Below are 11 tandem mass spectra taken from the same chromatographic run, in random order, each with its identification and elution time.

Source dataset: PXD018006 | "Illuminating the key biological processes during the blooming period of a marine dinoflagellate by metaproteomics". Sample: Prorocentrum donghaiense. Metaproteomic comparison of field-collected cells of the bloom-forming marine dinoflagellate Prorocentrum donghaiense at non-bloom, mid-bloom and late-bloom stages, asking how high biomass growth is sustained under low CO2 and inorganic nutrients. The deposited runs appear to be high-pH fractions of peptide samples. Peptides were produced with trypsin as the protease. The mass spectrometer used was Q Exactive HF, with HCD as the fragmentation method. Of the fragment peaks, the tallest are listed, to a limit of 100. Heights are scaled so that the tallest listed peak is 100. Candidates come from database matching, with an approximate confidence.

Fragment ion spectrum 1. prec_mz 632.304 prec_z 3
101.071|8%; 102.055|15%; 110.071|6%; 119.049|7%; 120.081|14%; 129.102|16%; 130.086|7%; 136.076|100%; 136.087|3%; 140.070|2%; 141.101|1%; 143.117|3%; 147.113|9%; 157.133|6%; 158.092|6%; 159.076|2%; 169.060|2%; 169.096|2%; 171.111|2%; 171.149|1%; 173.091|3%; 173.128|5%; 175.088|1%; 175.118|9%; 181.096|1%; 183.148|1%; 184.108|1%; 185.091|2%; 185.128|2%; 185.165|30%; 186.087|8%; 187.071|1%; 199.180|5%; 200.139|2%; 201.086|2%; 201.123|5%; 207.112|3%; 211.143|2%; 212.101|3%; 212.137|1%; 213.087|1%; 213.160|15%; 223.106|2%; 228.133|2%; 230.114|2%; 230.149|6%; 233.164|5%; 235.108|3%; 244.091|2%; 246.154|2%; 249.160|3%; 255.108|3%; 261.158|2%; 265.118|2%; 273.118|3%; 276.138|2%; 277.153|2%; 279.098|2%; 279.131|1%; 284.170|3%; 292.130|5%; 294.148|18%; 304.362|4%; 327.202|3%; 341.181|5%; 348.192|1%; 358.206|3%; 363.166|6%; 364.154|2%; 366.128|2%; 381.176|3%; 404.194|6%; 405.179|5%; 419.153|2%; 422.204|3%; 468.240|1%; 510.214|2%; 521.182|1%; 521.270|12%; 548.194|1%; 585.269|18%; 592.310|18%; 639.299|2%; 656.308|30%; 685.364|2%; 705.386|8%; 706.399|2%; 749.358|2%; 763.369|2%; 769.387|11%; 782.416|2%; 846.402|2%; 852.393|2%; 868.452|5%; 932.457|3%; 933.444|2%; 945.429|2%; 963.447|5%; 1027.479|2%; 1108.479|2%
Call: LVNASYDAEYLAYQM[Oxidation]K, 0.99
Fragment assignments: immonium Q = 101.071, immonium E = 102.055, y1-H2O = 129.102, y1-NH3 = 130.086, immonium Y = 136.076, y1 = 147.113, int LA-CO = 157.133, int NA-CO = 158.092, int AS = 159.076, int AE-CO = 173.091, int LA = 185.128, a2 = 185.165, int NA = 186.087, int DA = 187.071, int AE = 201.086, int AY-CO = 207.112, b2 = 213.160, y2-CH4SO = 230.149, int AY = 235.108, int YL-CO = 249.160, int NAS-H2O = 255.108, int NAS = 273.118, y2-H2O = 276.138, int YL = 277.153, int YD = 279.098, int YQ = 292.130, y2 = 294.148, b3 = 327.202, int YLA = 348.192, y3-CH4SO = 358.206, int AYQ = 363.166, int SYD = 366.128, y3-H2O = 404.194, y3-NH3 = 405.179, y3 = 422.204, b5-NH3 = 468.240, y4-CH4SO = 521.270, y4 = 585.269, y5-CH4SO = 592.310, y5 = 656.308, b7 = 763.369, y6 = 769.387, y7-CH4SO = 868.452, y7 = 932.457, b9-H2O = 945.429, b9 = 963.447, b10-H2O = 1108.479
Eluted at 33.9 min

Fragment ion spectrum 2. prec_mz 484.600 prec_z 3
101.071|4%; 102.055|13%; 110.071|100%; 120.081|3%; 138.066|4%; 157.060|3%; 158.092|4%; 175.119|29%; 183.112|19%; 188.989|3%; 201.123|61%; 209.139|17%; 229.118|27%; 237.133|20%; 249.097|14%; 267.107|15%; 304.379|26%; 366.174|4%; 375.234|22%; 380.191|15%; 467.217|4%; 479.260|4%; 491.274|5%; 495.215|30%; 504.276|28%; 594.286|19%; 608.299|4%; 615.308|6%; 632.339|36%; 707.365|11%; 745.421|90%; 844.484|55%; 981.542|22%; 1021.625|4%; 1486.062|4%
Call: IDLEHVLQESLR, 0.99
Fragment assignments: immonium Q = 101.071, immonium E = 102.055, immonium H = 110.071, y1-NH3 = 158.092, y1 = 175.119, a2 = 201.123, int HV-CO = 209.139, b2 = 229.118, int HV = 237.133, int EH-H2O = 249.097, int EH = 267.107, int EHV = 366.174, y3 = 375.234, int LEH = 380.191, int LEHV = 479.260, y8^2 = 491.274, int DLEH = 495.215, y4 = 504.276, b5 = 608.299, y5-NH3 = 615.308, y5 = 632.339, b6 = 707.365, y6 = 745.421, y7 = 844.484, y8 = 981.542
Eluted at 47.8 min

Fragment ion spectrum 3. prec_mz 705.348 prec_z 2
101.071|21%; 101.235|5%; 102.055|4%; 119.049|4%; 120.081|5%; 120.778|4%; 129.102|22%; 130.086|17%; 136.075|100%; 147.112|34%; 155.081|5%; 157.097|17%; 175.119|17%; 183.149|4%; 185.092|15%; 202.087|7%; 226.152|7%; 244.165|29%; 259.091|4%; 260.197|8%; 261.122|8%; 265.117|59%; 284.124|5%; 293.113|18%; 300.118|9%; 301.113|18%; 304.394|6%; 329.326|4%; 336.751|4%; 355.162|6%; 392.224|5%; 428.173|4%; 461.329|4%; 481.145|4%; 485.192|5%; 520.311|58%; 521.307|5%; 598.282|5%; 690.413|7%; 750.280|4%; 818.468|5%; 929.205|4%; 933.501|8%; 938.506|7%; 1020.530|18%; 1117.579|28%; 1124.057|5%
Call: YEPSDQGLPYLK, 0.99
Fragment assignments: immonium Q = 101.071, immonium E = 102.055, y1-H2O = 129.102, y1-NH3 = 130.086, immonium Y = 136.075, y1 = 147.112, int PS-CO = 157.097, int PS = 185.092, y2 = 260.197, int PY = 261.122, a2 = 265.117, b2 = 293.113, int PSD = 300.118, int DQG = 301.113, int PSDQ = 428.173, y4 = 520.311, int PSDQGL = 598.282, y6 = 690.413, y7 = 818.468, y8 = 933.501, y9 = 1020.530, y10 = 1117.579
Eluted at 33.7 min

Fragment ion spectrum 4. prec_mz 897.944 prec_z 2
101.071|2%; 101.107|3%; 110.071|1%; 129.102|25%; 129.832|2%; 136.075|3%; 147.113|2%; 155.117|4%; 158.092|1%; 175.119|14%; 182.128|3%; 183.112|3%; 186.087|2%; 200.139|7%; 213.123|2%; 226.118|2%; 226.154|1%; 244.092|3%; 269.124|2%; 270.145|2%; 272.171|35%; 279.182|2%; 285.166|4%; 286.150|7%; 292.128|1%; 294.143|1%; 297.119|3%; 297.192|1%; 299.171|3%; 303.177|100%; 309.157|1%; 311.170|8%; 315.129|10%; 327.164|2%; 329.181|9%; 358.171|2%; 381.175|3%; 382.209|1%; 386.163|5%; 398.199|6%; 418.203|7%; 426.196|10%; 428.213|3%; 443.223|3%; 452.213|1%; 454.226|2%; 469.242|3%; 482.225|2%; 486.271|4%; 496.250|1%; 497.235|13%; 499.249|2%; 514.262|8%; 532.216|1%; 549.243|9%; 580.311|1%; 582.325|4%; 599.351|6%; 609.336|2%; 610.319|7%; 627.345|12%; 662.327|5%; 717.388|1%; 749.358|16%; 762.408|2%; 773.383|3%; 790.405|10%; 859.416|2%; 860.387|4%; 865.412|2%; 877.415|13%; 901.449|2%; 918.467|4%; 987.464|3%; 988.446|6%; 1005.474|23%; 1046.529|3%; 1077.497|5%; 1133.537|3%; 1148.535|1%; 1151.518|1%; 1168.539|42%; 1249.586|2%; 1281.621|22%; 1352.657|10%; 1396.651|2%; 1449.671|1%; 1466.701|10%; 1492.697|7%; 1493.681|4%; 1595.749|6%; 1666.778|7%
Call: KAENALYQQSIMDQR, 0.99
Fragment assignments: immonium Q = 101.071, a1 = 101.107, immonium Y = 136.075, y1-NH3 = 158.092, y1 = 175.119, b2-H2O = 182.128, b2-NH3 = 183.112, int NA = 186.087, b2 = 200.139, int EN = 244.092, y2-H2O = 285.166, y2-NH3 = 286.150, int YQ = 292.128, int AEN-H2O = 297.119, int NAL = 299.171, y2 = 303.177, b3-H2O = 311.170, int AEN = 315.129, b3 = 329.181, int AENA = 386.163, y3 = 418.203, b4-NH3 = 426.196, int ENAL = 428.213, b4 = 443.223, b5-H2O = 496.250, b5-NH3 = 497.235, b5 = 514.262, y4-NH3 = 532.216, y4 = 549.243, a6 = 599.351, b6-H2O = 609.336, b6-NH3 = 610.319, b6 = 627.345, y5 = 662.327, y6 = 749.358, a7 = 762.408, b7-NH3 = 773.383, b7 = 790.405, y7-NH3 = 860.387, y7 = 877.415, b8 = 918.467, y8-H2O = 987.464, y8-NH3 = 988.446, y8 = 1005.474, b9 = 1046.529, y9-NH3 = 1151.518, y9 = 1168.539, y10 = 1281.621, y11 = 1352.657, y12-NH3 = 1449.671, y12 = 1466.701, b13 = 1492.697, y13 = 1595.749, y14 = 1666.778
Eluted at 24.4 min

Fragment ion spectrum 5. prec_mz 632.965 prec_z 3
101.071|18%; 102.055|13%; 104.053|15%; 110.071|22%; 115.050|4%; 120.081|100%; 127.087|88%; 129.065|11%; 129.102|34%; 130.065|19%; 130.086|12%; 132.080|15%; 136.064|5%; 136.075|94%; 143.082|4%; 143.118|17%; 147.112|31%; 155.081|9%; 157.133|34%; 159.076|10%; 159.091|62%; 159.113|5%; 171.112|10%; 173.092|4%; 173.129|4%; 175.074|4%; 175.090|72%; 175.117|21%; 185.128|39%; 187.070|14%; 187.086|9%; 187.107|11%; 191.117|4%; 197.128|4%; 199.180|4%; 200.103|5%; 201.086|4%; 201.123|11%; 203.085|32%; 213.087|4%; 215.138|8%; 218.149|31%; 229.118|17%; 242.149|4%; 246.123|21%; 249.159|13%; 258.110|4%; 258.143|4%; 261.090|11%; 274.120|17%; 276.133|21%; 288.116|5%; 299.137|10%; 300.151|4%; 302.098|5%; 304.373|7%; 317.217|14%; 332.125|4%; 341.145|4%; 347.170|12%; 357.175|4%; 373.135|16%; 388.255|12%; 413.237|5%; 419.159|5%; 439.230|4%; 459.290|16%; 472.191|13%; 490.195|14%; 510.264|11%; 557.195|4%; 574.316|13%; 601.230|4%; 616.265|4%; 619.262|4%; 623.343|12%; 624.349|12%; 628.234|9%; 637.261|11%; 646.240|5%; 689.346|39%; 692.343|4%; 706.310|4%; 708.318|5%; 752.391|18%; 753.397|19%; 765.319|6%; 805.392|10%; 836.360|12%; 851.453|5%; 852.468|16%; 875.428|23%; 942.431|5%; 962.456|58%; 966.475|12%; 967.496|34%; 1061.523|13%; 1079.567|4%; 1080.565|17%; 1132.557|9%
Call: AMESAFQAVSWDDAAVAK, 0.99
Fragment assignments: immonium Q = 101.071, immonium E = 102.055, immonium M = 104.053, immonium F = 120.081, y1-H2O = 129.102, y1-NH3 = 130.086, int AA = 143.082, int AV-CO = 143.118, y1 = 147.112, int SA = 159.076, immonium W = 159.091, y3^2 = 159.113, int AV = 171.112, a2 = 175.090, int DA = 187.070, int VS = 187.107, int QA = 200.103, y2-NH3 = 201.123, b2 = 203.085, y2 = 218.149, int AAV = 242.149, int SW-CO = 246.123, int DAA = 258.110, int AVS = 258.143, int ME = 261.090, int SW = 274.120, int FQ = 276.133, int ESA = 288.116, int DDA = 302.098, y3 = 317.217, b3 = 332.125, int AFQ = 347.170, int DAAV = 357.175, int DDAA = 373.135, y4 = 388.255, b4 = 419.159, y5 = 459.290, b5-H2O = 472.191, b5 = 490.195, y6 = 574.316, b6 = 637.261, y7 = 689.346, b7 = 765.319, b8 = 836.360, y8 = 875.428, y9 = 962.456, y10 = 1061.523, y11 = 1132.557
Eluted at 42.3 min

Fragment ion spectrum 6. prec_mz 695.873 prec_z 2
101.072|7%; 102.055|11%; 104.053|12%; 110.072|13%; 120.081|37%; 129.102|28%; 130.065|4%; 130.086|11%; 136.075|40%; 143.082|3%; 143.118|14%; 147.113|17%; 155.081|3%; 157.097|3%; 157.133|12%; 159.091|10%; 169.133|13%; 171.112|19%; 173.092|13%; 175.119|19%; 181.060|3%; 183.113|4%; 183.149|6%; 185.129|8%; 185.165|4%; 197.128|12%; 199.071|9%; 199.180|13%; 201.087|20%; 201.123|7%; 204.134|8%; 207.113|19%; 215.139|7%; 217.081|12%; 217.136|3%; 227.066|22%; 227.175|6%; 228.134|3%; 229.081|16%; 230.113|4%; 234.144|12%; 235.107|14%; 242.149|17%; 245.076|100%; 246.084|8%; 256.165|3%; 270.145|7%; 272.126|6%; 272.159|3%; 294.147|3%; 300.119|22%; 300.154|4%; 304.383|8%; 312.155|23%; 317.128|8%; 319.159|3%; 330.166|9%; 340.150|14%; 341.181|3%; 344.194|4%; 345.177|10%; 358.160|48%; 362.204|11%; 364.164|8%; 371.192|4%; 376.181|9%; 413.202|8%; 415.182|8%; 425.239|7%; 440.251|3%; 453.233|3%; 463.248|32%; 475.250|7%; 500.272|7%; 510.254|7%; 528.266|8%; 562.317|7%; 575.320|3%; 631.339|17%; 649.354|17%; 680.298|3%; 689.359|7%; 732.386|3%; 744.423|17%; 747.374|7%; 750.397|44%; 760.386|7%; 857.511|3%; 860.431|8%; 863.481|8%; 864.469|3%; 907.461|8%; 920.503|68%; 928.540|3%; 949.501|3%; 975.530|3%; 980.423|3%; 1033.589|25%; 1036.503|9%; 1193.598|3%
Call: EDIIGITSVTQSK, 0.99
Fragment assignments: immonium Q = 101.072, a1 = 102.055, y1-H2O = 129.102, y1-NH3 = 130.086, int IG-CO = 143.118, y1 = 147.113, int IG = 171.112, int VT-H2O = 183.113, int IT-H2O = 197.128, int II-CO = 199.180, int VT = 201.123, int IT = 215.139, a2 = 217.081, b2-H2O = 227.066, int II = 227.175, int TQ = 230.113, y2 = 234.144, b2 = 245.076, int GIT = 272.159, a3 = 330.166, b3-H2O = 340.150, y3-H2O = 344.194, y3-NH3 = 345.177, b3 = 358.160, y3 = 362.204, b4-H2O = 453.233, y4 = 463.248, a5 = 500.272, b5-H2O = 510.254, b5 = 528.266, y5 = 562.317, y6-H2O = 631.339, y6 = 649.354, y7-H2O = 732.386, y7 = 750.397, y8 = 863.481, y9 = 920.503, y10 = 1033.589
Eluted at 33.9 min

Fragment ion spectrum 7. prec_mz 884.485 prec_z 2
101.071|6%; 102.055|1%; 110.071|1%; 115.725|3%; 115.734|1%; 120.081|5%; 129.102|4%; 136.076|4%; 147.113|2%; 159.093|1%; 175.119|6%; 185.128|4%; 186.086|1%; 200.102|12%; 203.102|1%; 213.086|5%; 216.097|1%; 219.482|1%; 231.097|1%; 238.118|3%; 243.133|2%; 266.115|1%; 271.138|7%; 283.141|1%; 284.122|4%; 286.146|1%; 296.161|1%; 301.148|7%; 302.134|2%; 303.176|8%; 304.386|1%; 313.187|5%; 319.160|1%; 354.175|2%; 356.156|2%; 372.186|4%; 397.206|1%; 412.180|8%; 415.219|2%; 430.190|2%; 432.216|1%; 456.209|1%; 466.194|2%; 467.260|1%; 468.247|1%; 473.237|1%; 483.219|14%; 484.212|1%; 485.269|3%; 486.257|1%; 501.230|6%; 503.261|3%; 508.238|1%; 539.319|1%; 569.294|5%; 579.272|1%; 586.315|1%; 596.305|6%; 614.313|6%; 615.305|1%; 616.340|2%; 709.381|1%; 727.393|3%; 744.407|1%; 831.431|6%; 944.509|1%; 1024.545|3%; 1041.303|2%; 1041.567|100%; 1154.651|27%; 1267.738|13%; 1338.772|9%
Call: ETAQALLPISQIAEQR, 0.99
Fragment assignments: immonium Q = 101.071, a1 = 102.055, y1 = 175.119, int AL = 185.128, int AQ = 200.102, a2 = 203.102, b2-H2O = 213.086, int SQ = 216.097, b2 = 231.097, int AQA = 271.138, int TAQ-H2O = 283.141, b3-H2O = 284.122, int TAQ = 301.148, b3 = 302.134, y2 = 303.176, int QAL = 313.187, int TAQA = 372.186, b4-H2O = 412.180, b4 = 430.190, y3 = 432.216, a5 = 473.237, b5-H2O = 483.219, b5 = 501.230, y4 = 503.261, int PISQI = 539.319, a6 = 586.315, b6-H2O = 596.305, b6 = 614.313, y5 = 616.340, b7-H2O = 709.381, b7 = 727.393, y7 = 831.431, y8 = 944.509, y9-NH3 = 1024.545, y9 = 1041.567, y10 = 1154.651, y11 = 1267.738, y12 = 1338.772
Eluted at 42.7 min

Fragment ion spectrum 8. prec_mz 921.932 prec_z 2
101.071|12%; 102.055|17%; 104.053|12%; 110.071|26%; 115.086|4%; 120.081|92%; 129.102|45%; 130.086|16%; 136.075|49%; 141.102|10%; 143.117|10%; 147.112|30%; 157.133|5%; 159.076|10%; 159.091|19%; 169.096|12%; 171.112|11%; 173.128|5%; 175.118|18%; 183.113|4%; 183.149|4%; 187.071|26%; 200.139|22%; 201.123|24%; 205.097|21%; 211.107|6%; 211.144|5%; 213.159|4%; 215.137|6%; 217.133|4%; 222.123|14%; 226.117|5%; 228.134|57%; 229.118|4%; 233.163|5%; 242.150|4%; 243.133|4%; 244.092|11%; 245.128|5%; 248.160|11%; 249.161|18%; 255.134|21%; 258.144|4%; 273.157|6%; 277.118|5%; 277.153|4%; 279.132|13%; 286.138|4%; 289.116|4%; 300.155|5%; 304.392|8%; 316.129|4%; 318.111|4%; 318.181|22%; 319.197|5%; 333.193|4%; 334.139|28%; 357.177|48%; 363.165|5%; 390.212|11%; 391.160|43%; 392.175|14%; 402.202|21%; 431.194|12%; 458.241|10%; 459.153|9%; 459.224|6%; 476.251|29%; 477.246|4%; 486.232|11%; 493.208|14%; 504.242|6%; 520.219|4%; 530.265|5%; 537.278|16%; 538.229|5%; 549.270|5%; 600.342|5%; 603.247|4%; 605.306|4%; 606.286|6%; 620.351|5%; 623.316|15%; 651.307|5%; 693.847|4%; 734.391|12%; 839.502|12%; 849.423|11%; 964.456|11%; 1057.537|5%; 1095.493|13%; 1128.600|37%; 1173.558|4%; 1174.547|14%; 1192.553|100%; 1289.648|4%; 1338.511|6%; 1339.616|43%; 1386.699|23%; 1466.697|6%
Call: GEFGIFPMDDNSTLATK, 0.99
Fragment assignments: immonium E = 102.055, immonium M = 104.053, immonium F = 120.081, y1-H2O = 129.102, y1-NH3 = 130.086, y1 = 147.112, a2 = 159.076, b2 = 187.071, y2 = 248.160, b3-H2O = 316.129, int FGI = 318.181, y3 = 319.197, b3 = 334.139, a4 = 363.165, b4 = 391.160, int PMDD = 459.153, a5 = 476.251, b5-H2O = 486.232, b5 = 504.242, y6 = 620.351, a6 = 623.316, b6 = 651.307, y8 = 849.423, y9 = 964.456, y10 = 1095.493, y11-H2O = 1174.547, y11 = 1192.553, y12 = 1339.616
Eluted at 45.8 min

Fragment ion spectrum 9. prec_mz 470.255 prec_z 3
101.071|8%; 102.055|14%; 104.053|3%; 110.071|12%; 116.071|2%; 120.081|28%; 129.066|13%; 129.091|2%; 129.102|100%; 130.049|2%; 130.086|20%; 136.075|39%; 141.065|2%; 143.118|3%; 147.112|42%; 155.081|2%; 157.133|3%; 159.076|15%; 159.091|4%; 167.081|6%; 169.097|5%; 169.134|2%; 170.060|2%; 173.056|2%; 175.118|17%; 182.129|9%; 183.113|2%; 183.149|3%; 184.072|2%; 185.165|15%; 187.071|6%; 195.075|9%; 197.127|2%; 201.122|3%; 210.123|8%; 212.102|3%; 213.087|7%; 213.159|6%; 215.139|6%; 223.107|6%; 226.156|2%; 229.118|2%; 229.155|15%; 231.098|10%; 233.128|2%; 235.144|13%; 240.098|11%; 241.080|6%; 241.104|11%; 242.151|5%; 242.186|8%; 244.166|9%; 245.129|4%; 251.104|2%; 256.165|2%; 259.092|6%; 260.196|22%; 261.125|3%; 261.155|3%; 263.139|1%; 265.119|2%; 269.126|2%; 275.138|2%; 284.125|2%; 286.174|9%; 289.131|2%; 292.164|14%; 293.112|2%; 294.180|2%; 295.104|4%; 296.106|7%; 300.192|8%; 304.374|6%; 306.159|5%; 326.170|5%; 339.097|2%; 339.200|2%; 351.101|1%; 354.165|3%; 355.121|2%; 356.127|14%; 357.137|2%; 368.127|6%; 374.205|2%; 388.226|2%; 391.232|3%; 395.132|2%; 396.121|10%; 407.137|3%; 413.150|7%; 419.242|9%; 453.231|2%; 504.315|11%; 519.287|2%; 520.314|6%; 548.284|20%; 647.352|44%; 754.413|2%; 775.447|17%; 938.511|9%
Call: EEIVYKVELMR, 0.99
Fragment assignments: a1 = 102.055, immonium M = 104.053, immonium Y = 136.075, y1 = 175.118, y3^2 = 210.123, a2 = 231.098, b2-H2O = 241.080, b2 = 259.092, y2-NH3 = 289.131, y2 = 306.159, b3-H2O = 354.165, y6^2 = 388.226, int VYK = 391.232, y3 = 419.242, b4-H2O = 453.231, int IVYK = 504.315, y8^2 = 519.287, y4 = 548.284, y5 = 647.352, y6 = 775.447, y7 = 938.511
Eluted at 33.5 min

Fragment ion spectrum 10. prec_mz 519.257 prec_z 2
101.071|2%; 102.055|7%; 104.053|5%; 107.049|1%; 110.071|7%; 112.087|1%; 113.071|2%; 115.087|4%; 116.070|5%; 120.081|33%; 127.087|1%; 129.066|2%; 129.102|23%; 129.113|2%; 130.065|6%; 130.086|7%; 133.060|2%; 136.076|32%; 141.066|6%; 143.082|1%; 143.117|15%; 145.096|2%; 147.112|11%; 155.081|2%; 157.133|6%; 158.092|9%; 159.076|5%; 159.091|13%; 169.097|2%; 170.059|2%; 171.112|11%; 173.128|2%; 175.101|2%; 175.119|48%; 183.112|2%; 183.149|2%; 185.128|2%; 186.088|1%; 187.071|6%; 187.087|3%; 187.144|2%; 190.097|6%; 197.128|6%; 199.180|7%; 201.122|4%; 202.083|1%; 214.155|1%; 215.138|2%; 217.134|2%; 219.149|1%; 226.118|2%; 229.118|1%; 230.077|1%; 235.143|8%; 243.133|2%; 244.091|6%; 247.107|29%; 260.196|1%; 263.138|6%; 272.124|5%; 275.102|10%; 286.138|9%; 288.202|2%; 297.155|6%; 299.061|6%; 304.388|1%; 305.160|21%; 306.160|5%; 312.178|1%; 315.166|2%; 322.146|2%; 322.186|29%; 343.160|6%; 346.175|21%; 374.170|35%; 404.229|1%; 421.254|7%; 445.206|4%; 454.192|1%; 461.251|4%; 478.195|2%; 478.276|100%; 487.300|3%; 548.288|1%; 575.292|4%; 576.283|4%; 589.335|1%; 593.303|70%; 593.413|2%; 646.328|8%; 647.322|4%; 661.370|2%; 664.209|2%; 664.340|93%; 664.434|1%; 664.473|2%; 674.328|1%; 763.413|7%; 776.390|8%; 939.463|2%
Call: [Gln->pyro-Glu]-QYVADGVFR, 0.99
Fragment assignments: immonium Q = 101.071, immonium R-NH3 = 112.087, immonium F = 120.081, immonium R = 129.113, immonium Y = 136.076, int VA-CO = 143.117, y1-NH3 = 158.092, int AD-CO = 159.076, int VA = 171.112, y1 = 175.119, int AD = 187.071, int YV-CO = 235.143, int ADG = 244.091, a2 = 247.107, int YV = 263.138, int DGV = 272.124, b2 = 275.102, int VAD = 286.138, y5^2 = 297.155, y2-NH3 = 305.160, y2 = 322.186, int VADG = 343.160, a3 = 346.175, b3 = 374.170, y3-NH3 = 404.229, y3 = 421.254, b4 = 445.206, y4-NH3 = 461.251, y4 = 478.276, y5-H2O = 575.292, y5 = 593.303, y6-H2O = 646.328, y6 = 664.340, y7 = 763.413
Eluted at 38.5 min

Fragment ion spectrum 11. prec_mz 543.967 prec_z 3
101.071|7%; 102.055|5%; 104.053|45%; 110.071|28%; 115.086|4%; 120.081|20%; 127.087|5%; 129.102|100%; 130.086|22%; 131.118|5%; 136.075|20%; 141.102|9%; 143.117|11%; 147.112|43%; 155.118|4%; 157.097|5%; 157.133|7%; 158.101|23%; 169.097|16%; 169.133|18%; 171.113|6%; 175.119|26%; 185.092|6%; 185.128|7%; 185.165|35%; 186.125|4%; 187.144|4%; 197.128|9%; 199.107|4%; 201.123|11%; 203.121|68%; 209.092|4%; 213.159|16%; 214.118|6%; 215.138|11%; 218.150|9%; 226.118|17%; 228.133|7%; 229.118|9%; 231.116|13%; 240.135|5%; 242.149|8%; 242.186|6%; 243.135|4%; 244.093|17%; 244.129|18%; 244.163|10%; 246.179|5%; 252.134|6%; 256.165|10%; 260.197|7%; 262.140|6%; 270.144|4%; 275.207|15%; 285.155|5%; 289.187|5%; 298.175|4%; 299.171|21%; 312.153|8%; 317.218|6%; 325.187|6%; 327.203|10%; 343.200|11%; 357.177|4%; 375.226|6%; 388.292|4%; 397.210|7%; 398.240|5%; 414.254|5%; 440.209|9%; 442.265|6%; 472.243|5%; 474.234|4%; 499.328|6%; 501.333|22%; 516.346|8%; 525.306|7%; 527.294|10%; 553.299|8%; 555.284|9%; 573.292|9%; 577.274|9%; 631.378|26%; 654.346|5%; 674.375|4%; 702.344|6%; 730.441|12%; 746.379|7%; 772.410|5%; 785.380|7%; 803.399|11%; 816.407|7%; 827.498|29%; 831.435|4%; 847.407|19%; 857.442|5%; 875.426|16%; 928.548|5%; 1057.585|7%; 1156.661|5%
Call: MVDKVETPVDQIKK, 0.99
Fragment assignments: immonium Q = 101.071, immonium E = 102.055, immonium M = 104.053, y1-H2O = 129.102, y1-NH3 = 130.086, y1 = 147.112, a2 = 203.121, b2 = 231.116, y2 = 275.207, int TPV = 298.175, int PVD = 312.153, int VDK = 343.200, int DQI = 357.177, y3 = 388.292, y7^2 = 414.254, int VDKV = 442.265, int DKVE = 472.243, b4 = 474.234, y4-NH3 = 499.328, y4 = 516.346, int PVDQI = 553.299, y5 = 631.378, b6 = 702.344, y6 = 730.441, b7-H2O = 785.380, b7 = 803.399, y7 = 827.498, y8 = 928.548, y9 = 1057.585, y10 = 1156.661
Eluted at 21.1 min